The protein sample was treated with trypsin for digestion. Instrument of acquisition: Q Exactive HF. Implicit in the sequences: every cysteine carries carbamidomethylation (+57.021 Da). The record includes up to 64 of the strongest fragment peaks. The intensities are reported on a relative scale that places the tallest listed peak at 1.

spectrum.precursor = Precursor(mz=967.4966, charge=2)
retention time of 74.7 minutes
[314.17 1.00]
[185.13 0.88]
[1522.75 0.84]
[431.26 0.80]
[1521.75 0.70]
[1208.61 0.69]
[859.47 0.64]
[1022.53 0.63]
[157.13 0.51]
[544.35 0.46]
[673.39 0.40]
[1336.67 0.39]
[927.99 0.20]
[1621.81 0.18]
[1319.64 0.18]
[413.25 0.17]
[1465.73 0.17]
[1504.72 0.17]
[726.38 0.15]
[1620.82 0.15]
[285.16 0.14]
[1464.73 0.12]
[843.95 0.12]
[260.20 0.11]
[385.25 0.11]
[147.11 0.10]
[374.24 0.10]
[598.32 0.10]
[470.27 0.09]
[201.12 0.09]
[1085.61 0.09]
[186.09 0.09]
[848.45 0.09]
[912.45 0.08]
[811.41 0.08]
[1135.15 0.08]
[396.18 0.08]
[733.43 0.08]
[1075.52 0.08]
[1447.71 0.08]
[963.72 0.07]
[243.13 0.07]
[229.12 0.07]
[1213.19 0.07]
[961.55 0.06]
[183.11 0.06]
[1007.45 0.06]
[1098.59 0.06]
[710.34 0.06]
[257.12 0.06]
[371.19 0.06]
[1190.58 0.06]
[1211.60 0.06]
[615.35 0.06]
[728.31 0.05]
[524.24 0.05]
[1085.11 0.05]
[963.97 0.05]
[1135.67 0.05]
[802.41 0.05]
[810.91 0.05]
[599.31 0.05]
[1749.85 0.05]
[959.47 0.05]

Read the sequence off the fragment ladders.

The neutral mass of the precursor (m/z 967.4966, 2+) is 1932.979 Da.

y-ion ladder, read starting at the C-terminus, from H2O plus a proton (19.018):
y1 147.11: +128.09 = K
y2 260.20: +113.09 = L/I
y3 374.24: +114.04 = N
y4 431.26: +57.02 = G
y5 544.35: +113.09 = L/I
y6 673.39: +129.04 = E
y7 859.47: +186.08 = W
y8 1022.53: +163.06 = Y
y9 1208.61: +186.08 = W
y10 1336.67: +128.06 = Q
y11 1464.73: +128.06 = Q
y12 1521.75: +57.02 = G
y13 1620.82: +99.07 = V
y14 1749.85: +129.03 = E
Remaining mass between the last y ion and MH+: 184.14 = maybe A + L/I; order not shown

From the N-terminus, the b series, with one proton (1.007) as its origin:
b2 185.13: +184.12 = maybe A + L/I; order not shown
b3 314.17: +129.04 = E
b? 598.32: +284.15 = maybe Q + R; order not shown
b? 726.38: +128.06 = Q
b? 912.45: +186.07 = W
b? 1075.52: +163.07 = Y

These steps get as far as (184.12 Da)EVGQQWYWELGNLK, leaving the gaps open. Each L may be isoleucine.

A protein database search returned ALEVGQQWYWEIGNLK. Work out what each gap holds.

184.12: AL, 184.121 by calculation
Total: 1932.973 Da calculated, 1932.979 Da from the precursor.

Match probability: 0.99
Peak assignments: b3 at 314.17 | b2 at 185.13 | y12 M+1 at 1522.75 | y4 at 431.26 | y12 at 1521.75 | y9 at 1208.61 | y7 at 859.47 | y8 at 1022.53 | a2 at 157.13 | y5 at 544.35 | y6 at 673.39 | y10 at 1336.67 | y13 M+1 at 1621.81 | y10-NH3 at 1319.64 | y11 M+1 at 1465.73 | y12-NH3 at 1504.72 | b7 at 726.38 | y13 at 1620.82 | internal-VGQ at 285.16 | y11 at 1464.73 | y2 at 260.20 | y1 at 147.11 | y3 at 374.24 | b6 at 598.32 | internal-EV-CO at 201.12 | internal-GQ at 186.09 | b8 at 912.45 | y13^2 M+1 at 811.41 | b9 at 1075.52 | y11-NH3 at 1447.71 | internal-LE at 243.13 | internal-EV at 229.12 | internal-QQ at 257.12 | y13^2 at 810.91 | y14 at 1749.85